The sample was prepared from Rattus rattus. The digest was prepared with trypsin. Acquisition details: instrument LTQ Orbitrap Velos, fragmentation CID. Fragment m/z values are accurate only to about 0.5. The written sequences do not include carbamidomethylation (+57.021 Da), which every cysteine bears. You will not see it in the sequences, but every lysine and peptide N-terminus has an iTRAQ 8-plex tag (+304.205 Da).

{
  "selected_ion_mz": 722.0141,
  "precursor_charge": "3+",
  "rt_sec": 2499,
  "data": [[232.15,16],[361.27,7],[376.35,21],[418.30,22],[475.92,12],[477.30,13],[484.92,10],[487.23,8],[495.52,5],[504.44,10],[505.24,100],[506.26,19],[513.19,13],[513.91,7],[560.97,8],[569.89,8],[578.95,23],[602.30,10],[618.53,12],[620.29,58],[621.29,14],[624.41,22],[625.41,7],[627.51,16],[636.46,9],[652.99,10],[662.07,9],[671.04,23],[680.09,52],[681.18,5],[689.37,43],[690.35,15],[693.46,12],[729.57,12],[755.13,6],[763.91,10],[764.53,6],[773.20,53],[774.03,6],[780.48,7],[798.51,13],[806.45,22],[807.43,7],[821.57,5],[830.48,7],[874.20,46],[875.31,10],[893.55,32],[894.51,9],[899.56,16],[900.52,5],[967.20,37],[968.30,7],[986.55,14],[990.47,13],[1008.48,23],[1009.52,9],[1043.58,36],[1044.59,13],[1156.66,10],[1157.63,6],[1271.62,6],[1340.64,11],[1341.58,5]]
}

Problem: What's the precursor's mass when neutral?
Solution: 2163.020 Da, obtained as 3 × (m/z − 1.00728).

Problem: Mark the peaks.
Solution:
| m/z | ion |
|---|---|
| 232.15 | y2 +GR |
| 361.27 | y3 +E |
| 418.30 | y4 +G |
| 505.24 | y5 +S |
| 620.29 | y6 +D |
| 806.45 | y8 +VS |
| 1008.48 | y10 +DS |
| 376.35 | b1 +A |
| 477.30 | b2 +T |
| 624.41 | b3 +F |
| 798.51 | b5 +SS |
| 899.56 | b6 +T |
| 986.55 | b7 +S |
| 1043.58 | b8 +G |
| 1156.66 | b9 +L |
| 578.95 | b9^2+ |
| 1271.62 | b10 +D |
| 636.46 | b10^2+ |
| 680.09 | b11^2+ +S |
| 729.57 | b12^2+ +V |
| 773.20 | b13^2+ +S |
| 830.48 | b14^2+ +D |
| 874.20 | b15^2+ +S |
| 967.20 | b17^2+ +GE |
| 487.23 | y5-H2O |
| 602.30 | y6-H2O |
| 689.37 | y7-H2O |
| 990.47 | y10-H2O |
| 693.46 | b4-H2O |
| 780.48 | b5-H2O |
| 569.89 | b9-H2O^2+ |
| 627.51 | b10-H2O^2+ |
| 671.04 | b11-H2O^2+ |
| 763.91 | b13-H2O^2+ |
| 821.57 | b14-H2O^2+ |
| 893.55 | y9 or b16-H2O^2+ |
| 506.26 | y5 13C |
| 621.29 | y6 13C |
| 625.41 | b3 13C |
| 807.43 | y8 13C |
| 900.52 | b6 13C |
| 1009.52 | y10 13C |
| 1044.59 | b8 13C |
| 1157.63 | b9 13C |

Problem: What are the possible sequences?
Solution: ATFSSTSGLDSVSDSGEGR
Confidence: confident

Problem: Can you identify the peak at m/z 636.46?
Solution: m/z 636.46 corresponds to b10^2+, i.e. the first 10 residues (ATFSSTSGLD), charge 2+.

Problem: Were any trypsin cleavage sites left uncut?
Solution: None present.

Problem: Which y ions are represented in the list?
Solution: y2, y3, y4, y5, y6, y8 and y10.

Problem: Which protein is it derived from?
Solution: LIM domain 7 (Lmo7, A0ABK0LP56, Rattus norvegicus), residues 1033 to 1051; it is shared, with other genes numbering 2.